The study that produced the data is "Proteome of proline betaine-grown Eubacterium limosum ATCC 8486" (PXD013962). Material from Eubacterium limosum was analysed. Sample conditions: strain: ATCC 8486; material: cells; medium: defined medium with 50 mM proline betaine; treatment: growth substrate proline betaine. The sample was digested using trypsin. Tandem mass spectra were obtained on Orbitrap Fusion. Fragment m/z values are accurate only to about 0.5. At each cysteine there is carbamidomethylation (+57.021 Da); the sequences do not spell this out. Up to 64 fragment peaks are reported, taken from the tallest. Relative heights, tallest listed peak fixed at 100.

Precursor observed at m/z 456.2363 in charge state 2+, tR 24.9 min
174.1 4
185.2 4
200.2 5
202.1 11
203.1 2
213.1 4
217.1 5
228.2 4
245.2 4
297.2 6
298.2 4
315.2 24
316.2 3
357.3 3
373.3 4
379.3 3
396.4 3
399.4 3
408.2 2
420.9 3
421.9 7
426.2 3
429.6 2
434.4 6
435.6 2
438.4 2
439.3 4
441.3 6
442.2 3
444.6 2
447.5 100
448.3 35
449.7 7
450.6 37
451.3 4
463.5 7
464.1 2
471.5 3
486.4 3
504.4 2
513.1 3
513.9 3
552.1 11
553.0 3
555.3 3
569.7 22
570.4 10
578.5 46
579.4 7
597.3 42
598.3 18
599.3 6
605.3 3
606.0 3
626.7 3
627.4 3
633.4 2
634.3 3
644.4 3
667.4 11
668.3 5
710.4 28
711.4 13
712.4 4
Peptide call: NSIFAMTK (0.99)
Mods: none | Elemental formula: C40H66N10O12S | Calculated monoisotopic mass: 910.4582 Da | Precursor mass error: -0.2 ppm | Matched intensity: 42% | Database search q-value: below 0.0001 | Measured neutral mass: 910.458 Da
Peak assignments:
174.1 4 a2
185.2 4 ?
200.2 5 ?
202.1 11 b2
203.1 2 ?
213.1 4 ?
217.1 5 ?
228.2 4 ?
245.2 4 ?
297.2 6 b3-H2O
298.2 4 ?
315.2 24 b3
316.2 3 ?
357.3 3 ?
373.3 4 ?
379.3 3 y3
396.4 3 ?
399.4 3 ?
408.2 2 ?
420.9 3 ?
421.9 7 ?
426.2 3 ?
429.6 2 ?
434.4 6 ?
435.6 2 ?
438.4 2 ?
439.3 4 ?
441.3 6 ?
442.2 3 ?
444.6 2 ?
447.5 100 precursor-H2O^2
448.3 35 ?
449.7 7 ?
450.6 37 ?
451.3 4 ?
463.5 7 ?
464.1 2 ?
471.5 3 ?
486.4 3 ?
504.4 2 ?
513.1 3 ?
513.9 3 ?
552.1 11 ?
553.0 3 ?
555.3 3 ?
569.7 22 ?
570.4 10 ?
578.5 46 ?
579.4 7 ?
597.3 42 y5
598.3 18 y5 13C
599.3 6 ?
605.3 3 ?
606.0 3 ?
626.7 3 ?
627.4 3 ?
633.4 2 ?
634.3 3 ?
644.4 3 ?
667.4 11 ?
668.3 5 ?
710.4 28 y6
711.4 13 y6 13C
712.4 4 ?